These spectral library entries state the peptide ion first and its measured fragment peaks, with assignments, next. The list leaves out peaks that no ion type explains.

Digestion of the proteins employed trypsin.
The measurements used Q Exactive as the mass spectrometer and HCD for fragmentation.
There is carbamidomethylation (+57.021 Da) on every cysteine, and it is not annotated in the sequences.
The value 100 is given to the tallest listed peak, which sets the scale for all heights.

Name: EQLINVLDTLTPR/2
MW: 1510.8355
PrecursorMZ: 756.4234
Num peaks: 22
175.12 32 y1
201.12 23 internal LD-CO
214.12 13 internal NV
228.13 15 internal IN
229.12 23 internal LD
240.10 68 b2-H2O
258.11 82 b2
272.17 42 y2
327.20 21 internal INV
353.18 73 b3-H2O
371.19 28 b3
373.22 21 y3
466.27 18 b4-H2O
587.35 43 y5
702.38 39 y6
815.46 67 y7
914.53 31 y8
1011.54 21 y9-NH3
1028.58 100 y9
1141.66 24 y10
1142.66 33 y10 M+1
1254.74 24 y11
Estimated confidence: very high

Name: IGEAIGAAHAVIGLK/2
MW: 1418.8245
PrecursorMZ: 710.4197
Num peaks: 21
129.10 70 y1-H2O
130.09 38 y1-NH3
143.12 15 a2
147.11 54 y1
171.11 37 b2
242.15 9 internal AIG
258.11 64 internal GEA
300.16 49 b3
317.22 22 y3
343.20 19 a4
371.19 55 b4
430.30 11 y4
525.32 11 y11 2+
529.37 18 y5
737.47 14 y7
808.51 20 y8
879.54 19 y9
936.56 100 y10
1049.65 26 y11
1120.68 14 y12
1160.65 16 b13
Estimated confidence: very high

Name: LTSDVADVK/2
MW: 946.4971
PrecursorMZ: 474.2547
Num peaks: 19
129.10 78 y1-H2O
130.09 43 y1-NH3
147.11 77 y1
187.14 93 a2
197.13 29 b2-H2O
215.14 33 b2
228.17 9 y2-H2O
246.18 100 y2
284.16 9 b3-H2O
286.14 27 internal DVA
302.13 25 internal SDV
304.11 12 internal TSD
361.21 24 y3
401.17 10 internal DVAD
432.24 35 y4
531.31 38 y5
646.34 17 y6
733.37 77 y7
834.42 49 y8
Estimated confidence: very high

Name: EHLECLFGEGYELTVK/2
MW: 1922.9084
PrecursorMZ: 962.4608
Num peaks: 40
120.08 10 immonium F
129.10 32 y1-H2O
130.09 15 y1-NH3
133.04 5 immonium C(cam)
136.08 19 immonium Y
147.11 30 y1
187.07 6 internal GE
215.14 8 internal LT
239.11 6 a2
246.18 10 y2
249.10 72 b2-H2O
251.15 10 internal HL
267.11 100 b2
347.23 16 y3
350.13 4 internal EGY
362.18 40 b3-H2O
380.19 66 b3
385.15 4 internal LEC-H2O
403.17 11 internal LEC
460.31 20 y4
491.23 23 b4-H2O
509.23 11 b4
589.36 9 y5
651.26 16 b5-H2O
669.27 12 b5
782.35 17 b6
809.44 19 y7
897.95 5 y15 2+
911.42 6 b7-H2O
929.42 7 b7
953.46 6 parent-H2O 2+
995.51 32 y9
1142.58 24 y10
1172.50 9 b10
1255.66 14 y11
1415.69 7 y12
1416.70 8 y12 M+1
1544.75 10 y13
1657.81 13 y14
1658.82 15 y14 M+1
Estimated confidence: very high